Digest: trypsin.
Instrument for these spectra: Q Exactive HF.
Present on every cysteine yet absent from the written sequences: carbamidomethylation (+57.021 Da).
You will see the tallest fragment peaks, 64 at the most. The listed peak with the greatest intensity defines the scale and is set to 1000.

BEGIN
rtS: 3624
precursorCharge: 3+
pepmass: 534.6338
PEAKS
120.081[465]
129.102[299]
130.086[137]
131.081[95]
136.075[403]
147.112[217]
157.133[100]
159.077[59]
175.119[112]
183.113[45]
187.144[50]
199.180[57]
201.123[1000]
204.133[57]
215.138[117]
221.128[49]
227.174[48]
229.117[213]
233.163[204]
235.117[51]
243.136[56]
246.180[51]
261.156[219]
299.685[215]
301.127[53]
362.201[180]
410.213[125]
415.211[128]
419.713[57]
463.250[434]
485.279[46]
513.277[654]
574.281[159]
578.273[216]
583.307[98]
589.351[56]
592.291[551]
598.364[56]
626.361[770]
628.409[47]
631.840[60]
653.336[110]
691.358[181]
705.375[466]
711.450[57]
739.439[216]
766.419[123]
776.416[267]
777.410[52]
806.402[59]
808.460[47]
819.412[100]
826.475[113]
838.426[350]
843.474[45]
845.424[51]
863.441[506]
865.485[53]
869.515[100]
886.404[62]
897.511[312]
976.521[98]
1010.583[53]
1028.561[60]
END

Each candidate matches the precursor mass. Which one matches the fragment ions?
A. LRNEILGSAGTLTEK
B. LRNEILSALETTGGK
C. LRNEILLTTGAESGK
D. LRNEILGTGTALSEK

LRNEILSALETTGGK, choice B.

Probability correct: 0.99
Peak annotations: y1 = 147.112; y2 = 204.133; y3 = 261.156; y3^2 = 131.081; y4 = 362.201; y5 = 463.250; y6 = 592.291; y7 = 705.375; y8 = 776.416; y9 = 863.441; y10 = 976.521; b4 = 513.277; b5 = 626.361; b6 = 739.439; b7 = 826.475; b8 = 897.511; b9 = 1010.583; y1-18 = 129.102; y1-17 = 130.086; y6-18 = 574.281; y9-18 = 845.424; b7-18 = 808.460; b13-17^2 = 691.358; a4 = 485.279; a5 = 598.364; a6 = 711.450; a8 = 869.515; internal-SA = 159.077; internal-LS-18 = 183.113; internal-IL-28 = 199.180; internal-LS = 201.123; internal-IL = 227.174